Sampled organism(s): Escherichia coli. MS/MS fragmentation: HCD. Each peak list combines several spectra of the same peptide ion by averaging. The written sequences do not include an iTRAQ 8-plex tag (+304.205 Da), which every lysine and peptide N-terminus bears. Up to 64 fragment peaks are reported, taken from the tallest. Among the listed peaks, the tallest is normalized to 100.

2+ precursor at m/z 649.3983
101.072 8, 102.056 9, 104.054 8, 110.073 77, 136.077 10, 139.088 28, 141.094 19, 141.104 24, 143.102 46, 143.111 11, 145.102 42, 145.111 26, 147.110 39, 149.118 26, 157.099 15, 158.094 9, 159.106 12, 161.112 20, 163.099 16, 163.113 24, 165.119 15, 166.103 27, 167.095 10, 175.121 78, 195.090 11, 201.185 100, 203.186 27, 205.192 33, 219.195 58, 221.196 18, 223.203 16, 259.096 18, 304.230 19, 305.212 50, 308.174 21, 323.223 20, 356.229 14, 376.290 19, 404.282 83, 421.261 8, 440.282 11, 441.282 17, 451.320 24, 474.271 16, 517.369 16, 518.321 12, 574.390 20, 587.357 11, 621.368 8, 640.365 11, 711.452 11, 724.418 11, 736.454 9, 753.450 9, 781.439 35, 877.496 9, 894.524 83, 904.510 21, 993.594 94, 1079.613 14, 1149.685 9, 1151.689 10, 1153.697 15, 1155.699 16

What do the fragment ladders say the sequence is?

Neutral mass 1296.782 Da (precursor m/z 649.3983, 2+).

From the C-terminus, the y series, with water plus one proton (19.018) as its origin:
y1 175.121: +156.103 = R
y? 474.271: +299.150 = a mass that would fit L/I + W
y? 587.357: +113.086 = L/I
y? 724.418: +137.061 = H
y? 781.439: +57.021 = G
y? 894.524: +113.085 = L/I
How far from the last y ion to MH+? 403.27 = V with the terminal +304.21

We read the b series from the N-terminus, starting from a proton (1.007):
b1 404.282: +403.275 = V with the terminal +304.21
b2 517.369: +113.087 = L/I
b3 574.390: +57.021 = G
b4 711.452: +137.062 = H

Result: VLGHL[299.150]R, incomplete where a mass is shown. Each L may be isoleucine.

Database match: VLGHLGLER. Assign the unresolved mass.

- GLE: calculated 299.148, observed 299.150
Whole peptide: calculated 1296.782 Da, measured 1296.782.

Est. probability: 99%
Peaks accounted for: 404.282 = b1; 894.524 = y8; 175.121 = y1; 110.073 = imm(H); 305.212 = intact tag; 781.439 = y7; 308.174 = int. LGH; 574.390 = b3; 376.290 = a1; 441.282 = b6(2+); 474.271 = y4; 517.369 = b2; 356.229 = b4(2+); 587.357 = y5; 711.452 = b4; 724.418 = y6; 102.056 = imm(E); 158.094 = y1-NH3; 877.496 = y8-NH3; 421.261 = int. LGHL